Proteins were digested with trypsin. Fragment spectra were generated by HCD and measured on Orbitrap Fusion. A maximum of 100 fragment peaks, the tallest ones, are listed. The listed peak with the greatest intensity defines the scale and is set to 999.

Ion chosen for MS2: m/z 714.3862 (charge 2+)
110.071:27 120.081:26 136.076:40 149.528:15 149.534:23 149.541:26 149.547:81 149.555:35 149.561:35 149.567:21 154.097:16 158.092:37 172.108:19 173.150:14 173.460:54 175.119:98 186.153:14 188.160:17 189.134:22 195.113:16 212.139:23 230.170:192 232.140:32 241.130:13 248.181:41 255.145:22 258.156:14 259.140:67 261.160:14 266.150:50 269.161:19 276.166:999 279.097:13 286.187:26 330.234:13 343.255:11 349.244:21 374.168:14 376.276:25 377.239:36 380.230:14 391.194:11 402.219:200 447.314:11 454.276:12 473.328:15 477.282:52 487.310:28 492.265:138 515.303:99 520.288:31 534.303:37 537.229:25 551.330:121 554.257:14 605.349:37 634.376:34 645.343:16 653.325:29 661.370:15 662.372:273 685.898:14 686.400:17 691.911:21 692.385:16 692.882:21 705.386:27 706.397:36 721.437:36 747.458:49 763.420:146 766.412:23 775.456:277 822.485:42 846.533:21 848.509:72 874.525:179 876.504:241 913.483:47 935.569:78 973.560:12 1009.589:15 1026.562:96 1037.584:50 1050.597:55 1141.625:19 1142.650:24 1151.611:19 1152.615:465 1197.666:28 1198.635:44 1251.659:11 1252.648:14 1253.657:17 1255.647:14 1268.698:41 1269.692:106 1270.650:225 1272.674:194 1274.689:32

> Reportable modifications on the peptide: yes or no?
Modified: yes (a TMT 6/10/11-plex tag on the N-terminus).

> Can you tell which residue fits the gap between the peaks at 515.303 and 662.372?
Measured gap 147.069 versus residue mass 147.068: a match to phenylalanine (F).

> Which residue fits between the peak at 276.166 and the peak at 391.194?
Gap: 115.028 | Match: aspartate (D) | Residue mass: 115.027

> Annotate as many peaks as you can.
175.119: y(1) | 276.166: y(2) | 391.194: y(3) | 554.257: y(4) | 653.325: y(5) | 766.412: y(6) | 913.483: y(7) | 1026.562: y(8) | 402.219: b(2) | 515.303: b(3) | 662.372: b(4) | 775.456: b(5) | 874.525: b(6) | 1037.584: b(7) | 1152.615: b(8) | 1253.657: b(9) | 158.092: y(1)-17 | 258.156: y(2)-18 | 259.140: y(2)-17 | 374.168: y(3)-17 | 537.229: y(4)-17 | 487.310: a(3) | 634.376: a(4) | 747.458: a(5) | 846.533: a(6) | 1009.589: a(7) | 705.386: p-18^2 | 261.160: int. IF | 279.097: int. YD | 120.081: imm. F | 136.076: imm. Y | 230.170: intact tag

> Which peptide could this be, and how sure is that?
1. (tmt)-GDIFIVYDTR (good)

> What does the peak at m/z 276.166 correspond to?
The peak at m/z 276.166 is the ion y(2), which here means the last 2 residues (TR), charge 1+.

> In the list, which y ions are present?
y1, y2, y3, y4, y5, y6, y7 and y8.

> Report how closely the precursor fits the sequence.
Error -5.7 ppm vs. calculated m/z 714.3902.

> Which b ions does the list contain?
b2, b3, b4, b5, b6, b7, b8 and b9.